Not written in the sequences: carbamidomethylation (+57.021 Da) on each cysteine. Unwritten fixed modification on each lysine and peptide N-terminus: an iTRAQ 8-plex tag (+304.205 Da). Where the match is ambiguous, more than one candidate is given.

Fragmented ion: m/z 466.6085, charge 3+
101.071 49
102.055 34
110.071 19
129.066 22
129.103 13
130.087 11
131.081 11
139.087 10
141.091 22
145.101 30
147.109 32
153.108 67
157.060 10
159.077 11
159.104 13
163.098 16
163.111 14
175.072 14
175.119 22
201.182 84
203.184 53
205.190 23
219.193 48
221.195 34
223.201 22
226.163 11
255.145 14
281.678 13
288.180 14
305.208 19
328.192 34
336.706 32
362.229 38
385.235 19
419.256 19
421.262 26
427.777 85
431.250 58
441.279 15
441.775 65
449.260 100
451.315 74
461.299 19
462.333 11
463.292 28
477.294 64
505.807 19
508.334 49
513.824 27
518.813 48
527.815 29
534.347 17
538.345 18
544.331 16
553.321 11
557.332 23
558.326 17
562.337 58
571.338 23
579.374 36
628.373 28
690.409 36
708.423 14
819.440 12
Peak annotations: b2 at 449.26, y1 at 451.32, b3 at 562.34, b2-H2O at 431.25, y2 at 508.33, imm. Q at 101.07, b1 at 362.23, y3 at 579.37, b4 at 690.41, imm. E at 102.06, a2 at 421.26, intact tag at 305.21, a3 at 534.35, b3-H2O at 544.33, y4 at 708.42, y3-NH3 2+ at 281.68, b5 at 819.44, y1 2+ at 226.16
Leading candidate: GSLQEAGK
How sure: firm
Modifications: only the fixed ones | Chemical formula: C46[13C]14H104N16[15N]2O19 | Theoretical neutral mass: 1396.8136 Da | Share of listed intensity explained: 34% | Bonds covered: 7 of 7 | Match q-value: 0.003 | Order not fixed by the main ion series: none

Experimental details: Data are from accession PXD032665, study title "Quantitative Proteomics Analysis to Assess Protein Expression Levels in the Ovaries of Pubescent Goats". Source organism: Capra hircus. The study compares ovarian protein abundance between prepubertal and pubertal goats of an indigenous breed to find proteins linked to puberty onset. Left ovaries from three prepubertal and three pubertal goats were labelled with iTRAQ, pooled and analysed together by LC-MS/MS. Sample conditions: strain: Anhui white goat; material: ovary; itraq mix: prepubertal and pubertal ovaries. Enzymatic digestion was performed using trypsin. The instrument in this experiment was Q Exactive HF.